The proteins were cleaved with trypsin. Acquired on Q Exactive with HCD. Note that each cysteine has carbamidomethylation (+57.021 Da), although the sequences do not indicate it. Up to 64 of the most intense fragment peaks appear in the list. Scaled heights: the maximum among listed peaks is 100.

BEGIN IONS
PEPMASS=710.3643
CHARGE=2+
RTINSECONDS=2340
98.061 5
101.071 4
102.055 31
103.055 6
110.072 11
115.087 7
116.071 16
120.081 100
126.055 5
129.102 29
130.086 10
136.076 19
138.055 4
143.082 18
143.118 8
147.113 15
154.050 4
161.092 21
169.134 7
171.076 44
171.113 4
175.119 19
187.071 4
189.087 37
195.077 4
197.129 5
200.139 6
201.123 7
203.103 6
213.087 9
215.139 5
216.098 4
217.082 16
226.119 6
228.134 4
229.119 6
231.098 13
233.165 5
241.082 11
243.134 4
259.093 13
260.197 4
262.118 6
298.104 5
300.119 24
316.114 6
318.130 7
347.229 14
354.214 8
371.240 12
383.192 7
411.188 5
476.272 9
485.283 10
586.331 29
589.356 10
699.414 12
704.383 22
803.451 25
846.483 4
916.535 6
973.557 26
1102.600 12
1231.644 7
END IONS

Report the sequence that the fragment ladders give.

In neutral form, the 2+ precursor at m/z 710.3643 has a mass of 1418.714 Da.

y series, read from the C-terminus, beginning at water plus a proton (19.018):
y1 147.113: +128.095 = K
y2 260.197: +113.084 = L/I
y3 347.229: +87.032 = S
y4 476.272: +129.043 = E
y5 589.356: +113.084 = L/I
y6 704.383: +115.027 = D
y7 803.451: +99.068 = V
y8 916.535: +113.084 = L/I
y9 973.557: +57.022 = G
y10 1102.600: +129.043 = E
y11 1231.644: +129.044 = E
Step from the final y ion to the whole peptide (MH+): 188.08 = a gap that fits G + M, or S + T (order open)

Start at 1.007 (a proton) and follow the b series from the N-terminus:
b2 189.087: +188.080 = a gap that fits G + M, or S + T (order open)
b3 318.130: +129.043 = E

Sequence with mass gaps: <188.080>EEGLVDLESLK. Read L as L or I.

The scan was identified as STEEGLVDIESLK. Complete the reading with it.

188.080 = ST (calculated 188.080)
The whole peptide comes to 1418.714 Da, against 1418.714 measured.

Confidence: confident
Annotated peaks:
102.055 imm. E
129.102 y1-18
130.086 y1-17
147.113 y1
161.092 a2
171.076 b2-18
189.087 b2
260.197 y2
298.104 internal EEG-18
300.119 b3-18
316.114 internal EEG
318.130 b3
347.229 y3
476.272 y4
589.356 y5
704.383 y6
803.451 y7
916.535 y8
973.557 y9
1102.600 y10
1231.644 y11